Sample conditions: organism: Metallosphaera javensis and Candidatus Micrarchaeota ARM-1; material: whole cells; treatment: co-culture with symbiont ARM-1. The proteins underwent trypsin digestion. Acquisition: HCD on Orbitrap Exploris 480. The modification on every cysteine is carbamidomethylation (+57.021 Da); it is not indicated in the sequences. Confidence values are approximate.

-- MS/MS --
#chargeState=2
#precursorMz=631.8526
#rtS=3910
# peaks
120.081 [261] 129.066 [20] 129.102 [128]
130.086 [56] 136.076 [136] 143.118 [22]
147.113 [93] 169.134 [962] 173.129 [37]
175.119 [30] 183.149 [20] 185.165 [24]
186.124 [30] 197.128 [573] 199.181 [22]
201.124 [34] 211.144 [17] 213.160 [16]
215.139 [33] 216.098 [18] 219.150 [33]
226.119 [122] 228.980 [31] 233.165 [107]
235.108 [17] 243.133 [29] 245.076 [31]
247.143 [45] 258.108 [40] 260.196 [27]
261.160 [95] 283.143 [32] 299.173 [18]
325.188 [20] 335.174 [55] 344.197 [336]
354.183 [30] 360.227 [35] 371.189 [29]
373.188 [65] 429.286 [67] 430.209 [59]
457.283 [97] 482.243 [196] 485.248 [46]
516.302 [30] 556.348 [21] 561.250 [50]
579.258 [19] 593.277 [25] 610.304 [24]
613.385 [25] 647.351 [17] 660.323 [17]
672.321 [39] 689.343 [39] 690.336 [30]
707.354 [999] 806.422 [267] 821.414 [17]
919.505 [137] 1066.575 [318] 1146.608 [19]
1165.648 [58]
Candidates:
  PVFIVPQFGMK, 99%
Chemical formula: C62H95N13O13S
Monoisotopic mass: 1261.6893 Da
Precursor mass error: +1.1 ppm
Share of listed intensity explained: 85%
Bonds covered: 9 of 10
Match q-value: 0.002
Measured neutral mass: 1261.691 Da
Specificity: one end was not made by the enzyme
Explained peaks:
| m/z | ion |
|---|---|
| 120.081 | Imm-F |
| 129.102 | y1-H2O |
| 130.086 | y1-NH3 |
| 147.113 | y1 |
| 169.134 | a2 |
| 185.165 | IV-CO internal |
| 197.128 | b2 |
| 213.160 | IV internal |
| 219.150 | VF-CO internal |
| 226.119 | PQ internal |
| 233.165 | FI-CO internal |
| 247.143 | VF internal |
| 261.160 | FI internal |
| 325.188 | VPQ internal |
| 335.174 | y3 |
| 344.197 | b3 |
| 354.183 | y6²⁺ |
| 360.227 | VFI internal |
| 373.188 | PQF internal |
| 429.286 | a4 |
| 430.209 | PQFG internal |
| 457.283 | b4 |
| 482.243 | y4 |
| 556.348 | b5 |
| 561.250 | PQFGM internal |
| 593.277 | y5-NH3 |
| 610.304 | y5 |
| 707.354 | y6 |
| 806.422 | y7 |
| 919.505 | y8 |
| 1066.575 | y9 |
| 1165.648 | y10 |